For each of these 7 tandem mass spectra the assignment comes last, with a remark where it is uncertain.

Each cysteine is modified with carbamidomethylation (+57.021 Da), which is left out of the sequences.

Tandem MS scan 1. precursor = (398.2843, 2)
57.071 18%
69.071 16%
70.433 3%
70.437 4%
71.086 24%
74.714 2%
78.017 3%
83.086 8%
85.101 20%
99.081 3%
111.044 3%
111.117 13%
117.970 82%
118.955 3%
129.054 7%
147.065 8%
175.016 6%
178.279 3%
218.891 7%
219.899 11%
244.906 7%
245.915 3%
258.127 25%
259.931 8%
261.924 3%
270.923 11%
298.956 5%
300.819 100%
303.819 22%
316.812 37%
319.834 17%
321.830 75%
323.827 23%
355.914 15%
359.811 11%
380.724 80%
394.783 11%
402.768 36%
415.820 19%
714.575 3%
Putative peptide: no confident match

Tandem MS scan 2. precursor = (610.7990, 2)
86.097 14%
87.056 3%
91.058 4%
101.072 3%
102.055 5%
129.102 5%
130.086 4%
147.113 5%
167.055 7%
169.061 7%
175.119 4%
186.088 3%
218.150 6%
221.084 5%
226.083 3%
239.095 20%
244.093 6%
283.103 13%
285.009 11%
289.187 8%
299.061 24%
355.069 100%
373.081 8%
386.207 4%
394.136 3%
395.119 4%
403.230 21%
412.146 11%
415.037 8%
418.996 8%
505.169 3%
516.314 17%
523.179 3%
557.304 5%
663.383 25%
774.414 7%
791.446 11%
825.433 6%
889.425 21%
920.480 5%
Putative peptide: unassigned

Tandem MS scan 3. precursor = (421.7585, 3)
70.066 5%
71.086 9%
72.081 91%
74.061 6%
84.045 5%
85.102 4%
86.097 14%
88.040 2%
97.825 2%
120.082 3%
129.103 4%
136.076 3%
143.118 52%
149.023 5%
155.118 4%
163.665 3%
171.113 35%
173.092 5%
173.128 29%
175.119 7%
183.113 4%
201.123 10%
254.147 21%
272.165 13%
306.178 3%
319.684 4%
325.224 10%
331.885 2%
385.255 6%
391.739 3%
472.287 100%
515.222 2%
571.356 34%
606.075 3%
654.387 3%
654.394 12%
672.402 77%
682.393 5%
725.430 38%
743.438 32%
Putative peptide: no peptide assigned

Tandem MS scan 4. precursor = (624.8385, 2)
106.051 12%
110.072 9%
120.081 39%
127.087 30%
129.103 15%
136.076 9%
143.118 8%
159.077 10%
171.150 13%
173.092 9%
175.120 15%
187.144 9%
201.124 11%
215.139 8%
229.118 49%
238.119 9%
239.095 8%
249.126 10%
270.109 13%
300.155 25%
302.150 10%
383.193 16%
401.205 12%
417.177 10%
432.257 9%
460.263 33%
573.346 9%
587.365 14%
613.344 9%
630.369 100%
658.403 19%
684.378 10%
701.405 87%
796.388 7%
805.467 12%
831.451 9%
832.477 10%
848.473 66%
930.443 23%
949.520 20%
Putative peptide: unidentified

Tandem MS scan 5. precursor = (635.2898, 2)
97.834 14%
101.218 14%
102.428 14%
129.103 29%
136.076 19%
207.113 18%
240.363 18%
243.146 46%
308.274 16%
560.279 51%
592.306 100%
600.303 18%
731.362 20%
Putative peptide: KPTNCSACGFK
Assignment confidence: 55%
Alternatives: something unlisted (confidence 45%)
Peak assignments:
129.103,y(1)-18

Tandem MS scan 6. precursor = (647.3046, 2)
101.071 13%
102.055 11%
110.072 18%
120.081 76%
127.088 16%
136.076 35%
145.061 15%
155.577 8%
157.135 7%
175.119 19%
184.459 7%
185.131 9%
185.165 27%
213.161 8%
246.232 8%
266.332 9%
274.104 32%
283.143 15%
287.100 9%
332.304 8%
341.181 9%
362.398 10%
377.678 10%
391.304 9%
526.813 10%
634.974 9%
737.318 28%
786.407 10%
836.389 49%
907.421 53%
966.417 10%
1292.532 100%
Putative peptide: no confident match

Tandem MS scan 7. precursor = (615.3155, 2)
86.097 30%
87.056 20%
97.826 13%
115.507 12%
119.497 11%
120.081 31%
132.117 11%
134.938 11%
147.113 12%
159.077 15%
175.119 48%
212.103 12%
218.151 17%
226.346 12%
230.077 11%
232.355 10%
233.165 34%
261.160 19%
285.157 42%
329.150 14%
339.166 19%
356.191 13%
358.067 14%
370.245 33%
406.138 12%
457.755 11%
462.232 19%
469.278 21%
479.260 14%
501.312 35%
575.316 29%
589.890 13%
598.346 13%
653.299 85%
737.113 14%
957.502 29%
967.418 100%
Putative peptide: none found

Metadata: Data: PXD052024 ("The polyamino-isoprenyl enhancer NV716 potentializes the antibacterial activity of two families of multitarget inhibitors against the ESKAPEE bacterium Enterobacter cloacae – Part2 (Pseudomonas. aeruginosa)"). Sample source (organism): Pseudomonas aeruginosa BWHPSA046. Digestion protease: trypsin. Note that the instrument was Q Exactive Plus. The software merged each recognised isotope cluster into one peak at charge 1.